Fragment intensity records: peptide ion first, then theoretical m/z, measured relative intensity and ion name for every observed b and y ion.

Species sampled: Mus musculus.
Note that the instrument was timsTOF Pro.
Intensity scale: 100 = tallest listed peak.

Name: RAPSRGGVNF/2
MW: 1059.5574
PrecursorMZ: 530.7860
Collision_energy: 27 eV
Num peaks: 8
379.198 31 y3
412.230 24 b4
568.331 39 b5
649.342 43 y6
736.374 31 y7
781.443 75 b8
833.426 100 y8
904.464 79 y9

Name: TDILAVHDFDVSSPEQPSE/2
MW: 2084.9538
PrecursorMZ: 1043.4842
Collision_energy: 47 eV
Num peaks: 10
330.166 93 b3
332.145 82 y3
443.250 55 b4
460.204 10 y4
514.287 80 b5
613.356 40 b6
686.299 100 y6
773.331 31 y7
860.363 60 y8
865.441 68 b8

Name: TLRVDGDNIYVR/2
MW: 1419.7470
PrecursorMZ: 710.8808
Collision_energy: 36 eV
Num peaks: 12
371.240 100 b3
470.309 65 b4
550.335 41 y4
585.336 33 b5
664.378 59 y5
757.384 30 b7
779.405 21 y6
836.426 47 y7
871.427 60 b8
951.453 35 y8
984.511 43 b9
1050.521 25 y9

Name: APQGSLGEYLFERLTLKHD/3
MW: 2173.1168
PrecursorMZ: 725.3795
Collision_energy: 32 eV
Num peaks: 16
297.156 72 b3
354.177 34 b4
441.209 41 b5
554.293 33 b6
636.359 69 y10²⁺
717.891 42 y11²⁺
740.357 34 b8
810.923 100 y13²⁺
867.465 63 y14²⁺
903.421 41 b9
910.981 35 y15²⁺
939.491 100 y16²⁺
952.517 40 b17²⁺
1003.521 44 y17²⁺
1011.558 41 y8
1052.047 55 y18²⁺

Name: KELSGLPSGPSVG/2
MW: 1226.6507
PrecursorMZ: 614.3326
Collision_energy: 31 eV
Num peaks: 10
371.229 28 b3
416.214 16 y5
600.299 100 y7
628.366 47 b6
713.383 45 y8
725.419 83 b7
812.451 39 b8
857.436 65 y10
869.473 59 b9
1053.557 30 b11

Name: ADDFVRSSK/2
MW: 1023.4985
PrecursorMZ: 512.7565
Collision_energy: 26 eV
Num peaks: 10
302.098 69 b3
449.167 55 b4
477.278 75 y4
576.346 26 y5
704.336 62 b6
723.415 100 y6
791.368 40 b7
838.442 36 y7
878.400 7 b8
953.469 34 y8

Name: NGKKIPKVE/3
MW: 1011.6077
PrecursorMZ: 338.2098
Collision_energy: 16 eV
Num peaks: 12
300.167 14 b3
357.231 16 y6²⁺
375.224 12 y3
383.750 19 b7²⁺
421.279 15 y7²⁺
428.262 12 b4
433.285 19 b8²⁺
449.790 40 y8²⁺
472.277 100 y4
541.346 21 b5
585.361 15 y5
713.456 13 y6

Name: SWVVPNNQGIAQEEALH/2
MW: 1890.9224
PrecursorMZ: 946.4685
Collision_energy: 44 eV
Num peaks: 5
373.187 61 b3
472.255 100 b4
797.379 14 y7
797.394 50 b7
967.484 20 y9

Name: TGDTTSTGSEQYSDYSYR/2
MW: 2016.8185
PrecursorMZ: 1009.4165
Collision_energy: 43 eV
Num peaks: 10
375.151 96 b4
425.214 69 y3
476.199 88 b5
588.278 85 y4
664.278 88 b7
703.305 100 y5
790.337 73 y6
808.332 49 b9
953.400 64 y7
1081.458 43 y8

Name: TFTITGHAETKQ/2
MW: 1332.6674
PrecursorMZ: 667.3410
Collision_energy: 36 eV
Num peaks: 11
350.171 57 b3
376.219 83 y3
505.262 61 y4
564.303 32 b5
576.299 52 y5
713.358 100 y6
758.383 77 b7
770.379 56 y7
871.427 49 y8
984.511 48 y9
1085.559 26 y10

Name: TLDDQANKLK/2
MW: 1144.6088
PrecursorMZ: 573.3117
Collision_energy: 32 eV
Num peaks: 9
330.166 46 b3
502.335 100 y4
573.251 35 b5
701.430 46 y6
758.332 30 b7
816.457 37 y7
931.484 47 y8
999.511 46 b9
1044.568 21 y9